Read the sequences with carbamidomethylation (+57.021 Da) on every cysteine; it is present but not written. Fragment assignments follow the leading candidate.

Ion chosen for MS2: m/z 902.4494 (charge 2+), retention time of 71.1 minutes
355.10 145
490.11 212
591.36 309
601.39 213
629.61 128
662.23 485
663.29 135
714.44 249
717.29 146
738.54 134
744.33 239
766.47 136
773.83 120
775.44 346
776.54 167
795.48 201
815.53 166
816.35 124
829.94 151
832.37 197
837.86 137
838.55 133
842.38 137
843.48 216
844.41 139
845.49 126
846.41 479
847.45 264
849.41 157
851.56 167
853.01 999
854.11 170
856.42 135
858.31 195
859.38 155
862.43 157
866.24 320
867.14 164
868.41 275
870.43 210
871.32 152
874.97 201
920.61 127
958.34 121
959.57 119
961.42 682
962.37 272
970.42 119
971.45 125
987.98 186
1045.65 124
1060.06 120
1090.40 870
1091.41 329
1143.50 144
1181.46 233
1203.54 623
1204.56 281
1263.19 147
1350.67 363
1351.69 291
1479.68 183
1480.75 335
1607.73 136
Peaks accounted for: [(490.11, "y3"), (591.36, "y4"), (601.39, "b5"), (662.23, "y5"), (663.29, "y5 13C"), (714.44, "b6"), (775.44, "y6"), (776.54, "y6 13C"), (843.48, "b7"), (844.41, "b7 13C"), (846.41, "y7"), (847.45, "y7 13C"), (853.01, "y14²⁺"), (958.34, "b8"), (961.42, "y8"), (962.37, "y8 13C"), (1090.40, "y9"), (1091.41, "y9 13C"), (1203.54, "y10"), (1204.56, "y10 13C"), (1350.67, "y11"), (1351.69, "y11 13C"), (1479.68, "y12"), (1607.73, "y13")]
Shortlist:
#1 VPQEFLEDALATWER (confidence 99%)
Modified residues: none
Calculated mass: 1802.8839 Da
Mass error: +0.2 ppm
Matched intensity: 56%
Protein match: Uncharacterized protein (TCDM_01859, V5BXS1)
Position in protein: 5-19
Residues whose order the peaks leave open: W13-R15

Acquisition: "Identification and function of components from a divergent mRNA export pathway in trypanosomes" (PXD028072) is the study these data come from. The sample was obtained from Trypanosoma cruzi Dm28c. Affinity-purified proteins were run into 4–12% NuPAGE gel, silver-stained, excised and digested in-gel with trypsin; peptides were analysed by nano LC-MS/MS on C18 with an Orbitrap (data-dependent CID). Conditions of this sample: strain: Dm28c; genotype: wild type. Cleaved with trypsin. Spectra from LTQ Orbitrap XL ETD. The fragment scans are low resolution (about ±0.5 m/z).